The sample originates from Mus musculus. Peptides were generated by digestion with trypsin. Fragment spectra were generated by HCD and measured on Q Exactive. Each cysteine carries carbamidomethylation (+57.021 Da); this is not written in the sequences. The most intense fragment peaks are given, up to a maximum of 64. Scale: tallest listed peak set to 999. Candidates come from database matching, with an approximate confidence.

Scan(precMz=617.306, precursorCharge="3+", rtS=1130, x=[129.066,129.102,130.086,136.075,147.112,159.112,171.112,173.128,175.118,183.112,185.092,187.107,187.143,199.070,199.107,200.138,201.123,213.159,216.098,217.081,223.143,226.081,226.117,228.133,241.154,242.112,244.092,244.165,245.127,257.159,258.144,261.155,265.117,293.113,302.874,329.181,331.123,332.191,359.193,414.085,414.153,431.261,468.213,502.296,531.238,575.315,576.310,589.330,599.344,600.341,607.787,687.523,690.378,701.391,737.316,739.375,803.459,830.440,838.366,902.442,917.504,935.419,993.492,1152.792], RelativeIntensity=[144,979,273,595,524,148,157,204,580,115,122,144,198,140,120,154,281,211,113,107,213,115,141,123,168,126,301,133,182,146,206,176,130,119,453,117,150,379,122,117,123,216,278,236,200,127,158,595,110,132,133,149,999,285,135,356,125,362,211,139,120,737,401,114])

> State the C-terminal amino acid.
The residue is lysine (K).

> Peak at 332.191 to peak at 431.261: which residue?
The residue mass of valine (V) is 99.068, which matches the gap of 99.070.

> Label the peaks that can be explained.
129.10 (y1-H2O); 130.09 (y1-NH3); 147.11 (y1); 159.11 (a2); 187.11 (b2); 228.13 (internal AVG); 257.16 (y2-H2O); 258.14 (y2-NH3); 329.18 (internal QLS); 331.12 (internal SDQ); 332.19 (y3); 359.19 (internal TSAV); 431.26 (y4); 502.30 (y5); 589.33 (y6); 690.38 (y7); 803.46 (y8); 917.50 (y9)

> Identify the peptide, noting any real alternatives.
VSSDQLSSENLTSAVGQK, 0.99

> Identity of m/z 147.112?
The ion y1 gives the peak at m/z 147.112; it corresponds to the last residue (K), charge 1+.

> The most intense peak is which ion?
m/z 690.378: y7, the last 7 residues (TSAVGQK), charge 1+.

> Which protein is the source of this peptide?
von Willebrand factor A domain-containing protein 8 (Vwa8, Q8CC88), residues 1334 to 1351.

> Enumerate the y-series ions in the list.
y1, y3, y4, y5, y6, y7, y8 and y9.